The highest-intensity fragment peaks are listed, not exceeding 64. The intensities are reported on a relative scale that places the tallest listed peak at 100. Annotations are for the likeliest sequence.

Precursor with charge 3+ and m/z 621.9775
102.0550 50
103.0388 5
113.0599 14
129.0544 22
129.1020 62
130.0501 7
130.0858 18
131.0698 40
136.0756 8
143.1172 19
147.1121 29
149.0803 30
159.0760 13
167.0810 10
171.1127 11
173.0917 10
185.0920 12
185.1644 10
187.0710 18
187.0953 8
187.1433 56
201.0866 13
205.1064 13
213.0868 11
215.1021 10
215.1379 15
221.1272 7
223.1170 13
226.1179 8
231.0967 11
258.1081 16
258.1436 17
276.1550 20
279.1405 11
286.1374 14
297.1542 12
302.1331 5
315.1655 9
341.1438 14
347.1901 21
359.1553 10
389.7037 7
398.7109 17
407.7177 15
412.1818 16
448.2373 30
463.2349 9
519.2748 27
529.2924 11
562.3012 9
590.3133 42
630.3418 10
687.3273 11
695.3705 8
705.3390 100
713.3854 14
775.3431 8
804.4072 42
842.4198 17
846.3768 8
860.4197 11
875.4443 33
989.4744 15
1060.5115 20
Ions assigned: 102.0550 (imm. E), 129.1020 (y1-H2O+), 130.0858 (y1-NH3+), 143.1172 (internal-AV-CO), 147.1121 (y1+), 159.0760 (internal-GE-CO), 171.1127 (internal-AV), 173.0917 (internal-AT), 187.0710 (internal-GE), 187.1433 (a2+), 201.0866 (internal-EA), 213.0868 (internal-ET-H2O), 215.1021 (internal-VD), 215.1379 (b2+), 231.0967 (internal-ET), 258.1081 (internal-DAA), 258.1436 (y2-H2O+), 276.1550 (y2+), 286.1374 (internal-AVD), 297.1542 (internal-KGE-H2O), 302.1331 (internal-TAE), 315.1655 (internal-KGE), 347.1901 (y3+), 359.1553 (internal-DAAT), 448.2373 (y4+), 519.2748 (y5+), 529.2924 (b5+), 590.3133 (y6+), 630.3418 (b6+), 687.3273 (y7-H2O+), 705.3390 (y7+), 713.3854 (b7-H2O+), 804.4072 (y8+), 842.4198 (b8-H2O+), 875.4443 (y9+), 989.4744 (b9+), 1060.5115 (b10+)
Peptide candidates:
1) TLKGETTT(+27.99)EAVDAATAEK (prob. 75%)
2) TLKGETT(+27.99)TEAVDAATAEK (prob. 15%)
The site of the modification is ambiguous.
Source protein: Immunoglobulin G-binding protein G (spg, P06654); Location: 237-254; Taxon: Streptococcus sp.; Observed mass: 1862.911 Da

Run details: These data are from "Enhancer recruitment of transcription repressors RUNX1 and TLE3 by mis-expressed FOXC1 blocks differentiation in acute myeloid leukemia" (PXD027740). Organism: Homo sapiens. Conditions of this sample: strain: Fujioka; material: cultured cells, crosslinked nuclear lysate; clinical group: acute myeloid leukemia; treatment: IgG isotype control pull-down; extract: RIME immunoprecipitate. Cleaved with trypsin. These are HCD spectra acquired on Q Exactive.